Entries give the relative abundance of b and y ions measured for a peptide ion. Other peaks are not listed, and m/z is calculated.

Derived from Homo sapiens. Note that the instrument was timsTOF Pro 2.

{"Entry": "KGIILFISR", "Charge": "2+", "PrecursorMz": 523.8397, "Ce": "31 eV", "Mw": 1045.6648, "MZ": [262.151, 375.235, 412.292, 522.303, 525.376, 635.388, 672.444, 748.472, 785.528, 861.556, 872.560, 918.577], "height": [310, 273, 296, 986, 278, 347, 375, 1000, 384, 375, 338, 815], "ion": ["y2", "y3", "b4", "y4", "b5", "y5", "b6", "y6", "b7", "y7", "b8", "y8"]}

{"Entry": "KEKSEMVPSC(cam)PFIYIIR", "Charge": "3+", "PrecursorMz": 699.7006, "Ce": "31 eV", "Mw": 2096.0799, "MZ": [461.281, 465.242, 633.339, 710.834, 733.355, 812.915, 832.423, 921.556, 1016.508, 1168.618, 1176.539, 1265.671], "height": [684, 806, 1000, 611, 633, 604, 619, 669, 525, 540, 417, 381], "ion": ["y7++", "b8++", "y10++", "b12++", "b6", "y13++", "b7", "y7", "b9", "y9", "b10", "y10"]}

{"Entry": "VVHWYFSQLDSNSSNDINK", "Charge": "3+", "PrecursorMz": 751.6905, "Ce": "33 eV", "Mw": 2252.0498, "MZ": [336.203, 374.240, 524.256, 638.311, 685.346, 690.342, 777.374, 782.365, 832.414, 891.417, 919.446, 996.958, 1047.505, 1093.476, 1206.560, 1275.616, 1362.648], "height": [708, 716, 1000, 181, 559, 425, 622, 551, 512, 402, 543, 472, 315, 669, 433, 851, 244], "ion": ["b3", "y3", "b8++", "b10++", "b5", "y6", "y7", "b13++", "b6", "y8", "b7", "b17++", "b8", "y10", "y11", "b10", "b11"]}

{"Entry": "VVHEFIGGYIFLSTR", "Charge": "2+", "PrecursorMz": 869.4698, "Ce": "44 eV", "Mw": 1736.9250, "MZ": [363.199, 465.246, 476.283, 612.314, 725.398, 839.441, 956.520, 1002.504, 1013.541, 1115.588, 1126.625, 1273.694, 1402.737], "height": [331, 808, 623, 723, 639, 492, 1000, 277, 646, 477, 600, 531, 362], "ion": ["y3", "b4", "y4", "b5", "b6", "b8", "y8", "b9", "y9", "b10", "y10", "y11", "y12"]}

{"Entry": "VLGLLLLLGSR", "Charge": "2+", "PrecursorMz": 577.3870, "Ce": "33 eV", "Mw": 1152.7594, "MZ": [270.181, 496.349, 545.341, 609.433, 658.425, 771.509, 941.614, 1054.698], "height": [485, 584, 762, 386, 901, 544, 1000, 664], "ion": ["b3", "b5", "y5", "b6", "y6", "y7", "y9", "y10"]}

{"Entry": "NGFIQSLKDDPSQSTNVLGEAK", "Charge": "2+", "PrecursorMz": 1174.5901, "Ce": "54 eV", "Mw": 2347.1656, "MZ": [319.140, 404.214, 432.224, 517.298, 616.366, 647.315, 730.409, 760.399, 831.457, 888.494, 918.489, 1003.521, 1046.548, 1118.548, 1133.580, 1230.632, 1302.632, 1345.659, 1460.686, 1517.723, 1588.781], "height": [848, 440, 336, 944, 752, 472, 736, 792, 272, 256, 680, 512, 328, 1000, 528, 984, 448, 592, 672, 168, 312], "ion": ["b3", "y4", "b4", "y5", "y6", "b6", "y7", "b7", "y8", "b8", "y9", "b9", "y10", "b10", "y11", "y12", "b12", "y13", "y14", "b14", "y15"]}

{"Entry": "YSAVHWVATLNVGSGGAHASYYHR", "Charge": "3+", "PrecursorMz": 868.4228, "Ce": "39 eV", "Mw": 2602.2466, "MZ": [312.178, 467.220, 475.241, 502.738, 558.267, 559.760, 603.276, 621.817, 738.342, 744.346, 796.374, 843.415, 845.408, 983.482, 1023.501, 1061.491, 1177.083, 1262.566], "height": [677, 777, 723, 1000, 377, 700, 469, 785, 477, 408, 554, 292, 492, 485, 931, 461, 223, 169], "ion": ["y2", "y7++", "y3", "y8++", "b5", "y10++", "y11++", "b11++", "y14++", "b6", "y6", "b7", "y16++", "b20++", "y19++", "y9", "y22++", "y12"]}

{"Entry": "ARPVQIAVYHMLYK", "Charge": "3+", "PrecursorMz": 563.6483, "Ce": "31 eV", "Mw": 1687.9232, "MZ": [310.176, 333.208, 368.727, 418.261, 423.260, 424.267, 427.715, 477.249, 552.325, 554.301, 568.322, 633.842, 665.409, 690.384, 691.360, 731.400, 736.446, 771.916, 835.515, 854.423, 953.491, 998.578, 1024.528, 1137.613, 1266.678], "height": [538, 1000, 430, 371, 323, 296, 554, 457, 484, 677, 548, 570, 59, 527, 570, 457, 597, 532, 403, 441, 699, 296, 188, 161, 242], "ion": ["y2", "b6++", "b7++", "b8++", "y3", "b4", "y6++", "y7++", "b5", "y4", "b10++", "b11++", "b6", "b12++", "y5", "y12++", "b7", "b13++", "b8", "y6", "y7", "b9", "y8", "y9", "b11"]}

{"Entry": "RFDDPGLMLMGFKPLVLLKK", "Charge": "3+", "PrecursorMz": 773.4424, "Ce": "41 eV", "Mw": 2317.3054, "MZ": [419.204, 466.718, 534.231, 571.887, 588.781, 617.291, 688.305, 754.873, 759.469, 801.389, 803.399, 893.048, 932.429, 938.676, 1045.514, 1081.609, 1085.745, 1086.607, 1142.766, 1273.807], "height": [575, 966, 712, 62, 479, 753, 486, 514, 692, 603, 356, 644, 568, 1000, 247, 582, 411, 89, 486, 459], "ion": ["b3", "b8++", "b4", "y10++", "b10++", "b11++", "b6", "b13++", "y13++", "b7", "b14++", "y16++", "b8", "y8", "b9", "y19++", "y9", "b19++", "y10", "y11"]}

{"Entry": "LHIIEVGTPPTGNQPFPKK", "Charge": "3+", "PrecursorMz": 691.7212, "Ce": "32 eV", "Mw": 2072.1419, "MZ": [308.694, 364.234, 372.261, 381.729, 477.318, 480.779, 519.329, 605.833, 606.361, 608.340, 616.382, 656.356, 665.362, 705.429, 729.391, 734.401, 744.440, 762.451, 777.917, 851.452, 858.483, 863.499, 915.505, 960.551, 1016.552, 1113.605, 1210.658, 1329.716, 1457.775], "height": [191, 199, 250, 253, 229, 403, 247, 1000, 250, 175, 427, 349, 365, 99, 191, 301, 159, 102, 245, 30, 226, 495, 274, 81, 207, 422, 371, 124, 59], "ion": ["y5++", "b3", "y3", "b7++", "b4", "b9++", "y4", "y11++", "b5", "b12++", "y5", "y12++", "b13++", "b6", "b14++", "y14++", "y6", "b7", "b15++", "b16++", "y7", "b8", "y8", "b9", "y9", "y10", "y11", "b13", "b14"]}

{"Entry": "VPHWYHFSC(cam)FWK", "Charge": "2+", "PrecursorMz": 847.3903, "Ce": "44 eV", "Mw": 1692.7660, "MZ": [333.192, 334.187, 520.267, 640.291, 683.330, 727.323, 820.389, 874.392, 967.457, 1011.451, 1054.489, 1174.514, 1214.520, 1360.593, 1361.588, 1497.652], "height": [674, 1000, 398, 355, 812, 471, 630, 594, 464, 710, 319, 341, 515, 355, 609, 543], "ion": ["y2", "b3", "b4", "y4", "b5", "y5", "b6", "y6", "b7", "y7", "b8", "y8", "b9", "y9", "b10", "y10"]}

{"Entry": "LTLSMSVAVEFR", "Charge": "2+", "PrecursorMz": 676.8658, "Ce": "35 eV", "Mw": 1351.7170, "MZ": [546.296, 621.336, 720.404, 807.436, 1025.508, 1031.544, 1138.593, 1239.640], "height": [832, 1000, 562, 989, 663, 719, 416, 719], "ion": ["b5", "y5", "y6", "y7", "y9", "b10", "y10", "y11"]}

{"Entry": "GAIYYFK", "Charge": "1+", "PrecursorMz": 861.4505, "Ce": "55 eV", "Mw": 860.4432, "MZ": [242.150, 405.213, 457.245, 568.277, 620.308, 733.392], "height": [657, 1000, 918, 535, 343, 744], "ion": ["b3", "b4", "y3", "b5", "y4", "y5"]}